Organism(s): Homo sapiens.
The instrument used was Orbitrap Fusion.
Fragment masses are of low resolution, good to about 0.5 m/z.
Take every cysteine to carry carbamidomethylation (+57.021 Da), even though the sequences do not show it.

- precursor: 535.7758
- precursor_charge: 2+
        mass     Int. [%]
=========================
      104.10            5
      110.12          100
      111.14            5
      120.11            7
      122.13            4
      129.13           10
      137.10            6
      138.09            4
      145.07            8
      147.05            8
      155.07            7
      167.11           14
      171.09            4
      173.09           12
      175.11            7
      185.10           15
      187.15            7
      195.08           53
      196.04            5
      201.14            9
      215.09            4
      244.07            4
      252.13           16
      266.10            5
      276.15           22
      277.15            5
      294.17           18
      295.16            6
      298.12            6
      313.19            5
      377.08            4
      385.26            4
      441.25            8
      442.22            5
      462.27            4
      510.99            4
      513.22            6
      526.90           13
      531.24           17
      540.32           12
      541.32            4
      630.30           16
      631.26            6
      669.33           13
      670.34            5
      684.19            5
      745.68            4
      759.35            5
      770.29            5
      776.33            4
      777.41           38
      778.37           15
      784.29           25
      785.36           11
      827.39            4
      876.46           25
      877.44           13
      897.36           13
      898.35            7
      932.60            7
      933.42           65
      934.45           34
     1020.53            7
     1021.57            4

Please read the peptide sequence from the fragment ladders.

The precursor is at m/z 535.7758, its charge is 2+, and its neutral mass is 1069.537 Da.

y series, C-terminal end first, starting from the mass of water plus a proton (19.018):
y? 185.10: +166.08 = a gap, left open
y? 531.24: +346.14 = a gap that could be C(+57.02) + W
y? 630.30: +99.06 = V
y? 777.41: +147.11 = F
y? 876.46: +99.05 = V
y? 933.42: +56.96 = G
MH+ - last y ion: 137.12 = H

The b series is read from the N-terminus and starts from a proton (1.007):
b2 195.08: +194.07 = a gap that could be G + H, or P + P
b3 294.17: +99.09 = V
b4 441.25: +147.08 = F
b5 540.32: +99.07 = V
b7 684.19: +143.87 = a gap that could be G + S
MH+ minus water minus the last b ion: 368.34 = a gap, left open

b 684.19 plus y 185.10 differs from the neutral mass plus two protons by 202.26 = a gap that could be A + M, or D + S, or T + T

So far the sequence reads HGVFV<gap 143.87><gap 202.26><gap 166.08>, with masses in place of the unread parts.

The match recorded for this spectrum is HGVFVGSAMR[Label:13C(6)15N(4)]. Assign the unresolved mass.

143.87 Da is GS, whose residues add up to 144.053.
202.26 Da is AM, whose residues add up to 202.078.
166.08 Da is R[Label:13C(6)15N(4)], whose residues add up to 166.109.
Whole peptide: calculated 1069.537 Da, measured 1069.537.

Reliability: 99%
Marked peaks: y1 at 185.10, y5 at 531.24, y6 at 630.30, y7 at 777.41, y8 at 876.46, y9 at 933.42, b2 at 195.08, b3 at 294.17, b4 at 441.25, b5 at 540.32, b7 at 684.19, y2-H2O at 298.12, y5-H2O at 513.22, y7-H2O at 759.35, b3-H2O at 276.15, a2 or y1-H2O at 167.11, p-H2O^2+ at 526.90, immonium M at 104.10, immonium F at 120.11, b5 iso1 at 541.32, y6 iso1 at 631.26, y7 iso1 at 778.37, y8 iso1 at 877.44, y9 iso1 at 934.45